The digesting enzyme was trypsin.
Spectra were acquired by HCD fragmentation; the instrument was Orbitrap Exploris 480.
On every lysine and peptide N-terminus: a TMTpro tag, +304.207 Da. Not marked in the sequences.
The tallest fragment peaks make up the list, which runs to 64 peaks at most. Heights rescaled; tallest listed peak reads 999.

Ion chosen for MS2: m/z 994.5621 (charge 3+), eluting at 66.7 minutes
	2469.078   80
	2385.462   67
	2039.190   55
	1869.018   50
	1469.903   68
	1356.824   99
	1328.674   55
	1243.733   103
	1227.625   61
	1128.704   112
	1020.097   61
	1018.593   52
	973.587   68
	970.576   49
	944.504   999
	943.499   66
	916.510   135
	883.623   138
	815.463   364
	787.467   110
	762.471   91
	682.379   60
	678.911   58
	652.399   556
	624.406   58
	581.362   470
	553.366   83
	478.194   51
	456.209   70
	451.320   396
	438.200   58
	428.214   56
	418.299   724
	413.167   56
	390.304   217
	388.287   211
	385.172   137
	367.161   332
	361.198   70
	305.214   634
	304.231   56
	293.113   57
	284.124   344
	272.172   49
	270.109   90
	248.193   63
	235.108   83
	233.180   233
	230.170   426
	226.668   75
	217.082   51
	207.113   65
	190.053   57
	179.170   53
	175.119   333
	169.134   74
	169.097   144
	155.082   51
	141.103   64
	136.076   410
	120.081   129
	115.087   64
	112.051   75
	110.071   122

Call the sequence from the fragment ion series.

The neutral mass is 2980.664 Da for the 3+ precursor at m/z 994.5621.

Take water plus a proton (19.018) as the start and read the y series from the C-terminus:
y1 451.320: +432.302 = K(+304.21)
y2 883.623: +432.303 = K(+304.21)
y4 1128.704: +245.081 = maybe M + N; order not shown
y5 1243.733: +115.029 = D
y6 1356.824: +113.091 = L/I
y7 1469.903: +113.079 = L/I
Taking the last y ion from MH+ leaves 1511.77 = residues left unassigned

From the N-terminus, the b series, with one proton (1.007) as its origin:
b1 418.299: +417.292 = L/I with the terminal +304.21
b2 581.362: +163.063 = Y
b3 652.399: +71.037 = A
b4 815.463: +163.064 = Y
b5 944.504: +129.041 = E
b ion 1227.625: +283.121 = maybe P + W; order not shown
b ion 1328.674: +101.049 = T

Joining the ladders at b 1328.674 and y 1469.903: 184.10 = maybe A + L/I, or P + S; order not shown

Result: LYAYE[283.121 Da]T[184.10 Da]LLD[245.081 Da]KK, incomplete where a mass is shown. Read L as L or I.

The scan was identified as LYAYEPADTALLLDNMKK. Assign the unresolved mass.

283.121: PAD, 283.117 by calculation
184.10: AL, 184.121 by calculation
245.081: NM, 245.083 by calculation
Peptide mass: 2980.677 Da (calculated).

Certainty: 99%
Peak labels:
136.076	imm(Y)
141.103	internal-PA-28
169.097	internal-PA
207.113	internal-YA-28
217.082	internal-DT
235.108	internal-YA
284.124	internal-PAD
293.113	internal-YE
305.214	cleaved tag
385.172	internal-PADT
390.304	a1
413.167	internal-EPAD
418.299	b1
451.320	y1
456.209	internal-PADTA
553.366	a2
581.362	b2
624.406	a3
652.399	b3
678.911	y6^2+
787.467	a4
815.463	b4
883.623	y2
916.510	a5
944.504	b5
1128.704	y4
1227.625	b8
1243.733	y5
1328.674	b9
1356.824	y6
1469.903	y7